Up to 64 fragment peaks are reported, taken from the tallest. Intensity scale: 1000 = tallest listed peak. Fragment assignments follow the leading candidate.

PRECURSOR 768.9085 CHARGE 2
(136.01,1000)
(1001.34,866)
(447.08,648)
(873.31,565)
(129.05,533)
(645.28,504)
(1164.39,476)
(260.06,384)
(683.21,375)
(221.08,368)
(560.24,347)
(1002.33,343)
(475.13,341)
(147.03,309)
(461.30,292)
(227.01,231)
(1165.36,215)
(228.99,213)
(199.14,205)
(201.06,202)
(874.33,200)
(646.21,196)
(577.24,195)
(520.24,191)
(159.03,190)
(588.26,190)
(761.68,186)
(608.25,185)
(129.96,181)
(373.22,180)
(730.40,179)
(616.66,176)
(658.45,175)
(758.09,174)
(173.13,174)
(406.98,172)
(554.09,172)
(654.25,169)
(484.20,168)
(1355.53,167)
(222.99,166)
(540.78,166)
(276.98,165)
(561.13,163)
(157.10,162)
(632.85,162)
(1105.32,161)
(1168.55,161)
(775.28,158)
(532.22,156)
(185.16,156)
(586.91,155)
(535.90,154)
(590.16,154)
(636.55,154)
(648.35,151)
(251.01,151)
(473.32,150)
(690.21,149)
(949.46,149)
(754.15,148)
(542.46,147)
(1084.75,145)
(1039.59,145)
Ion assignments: 147.03: y1 +K | 260.06: y2 +I | 373.22: y3 +I | 949.46: y8 | 475.13: b4 | 588.26: b5 +L | 645.28: b6 +G | 873.31: b8 +LD | 1001.34: b9 +Q | 1164.39: b10 +Y | 129.05: y1-H2O | 560.24: a5 | 447.08: a4 or y7^2 | 136.01: imm. Y | 646.21: b6 isotope | 874.33: b8 isotope | 1002.33: b9 isotope | 1165.36: b10 isotope
Match: (-17.03)-QPEHLGLDQYIIK [almost certain, 99%]
Mods: ammonia loss on the N-terminus
Chemical formula: C71H109N17O21
Monoisotopic mass: 1535.7984 Da
Backbone bonds with an ion: 8 of 12
From protein: Calcium uptake protein 1, mitochondrial (Micu1, Q8VCX5)
Location: 164-176
Organism: Mus musculus
Residues the ladder does not order: Q1-H4, L7-D8

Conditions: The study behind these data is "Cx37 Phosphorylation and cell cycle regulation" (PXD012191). The origin of the sample is Mus musculus. Sample details: strain: iRin37-WT (rat insulinoma cell line); material: cells, immunoprecipitated Cx37 gel band; genotype: doxycycline-inducible wild type Cx37; time: 24 h doxycycline induction; extract: Cx37 immunoprecipitation, in-gel trypsin digest. Instrument | Orbitrap Fusion Lumos. MS2 resolution: low (0.5 m/z tolerance).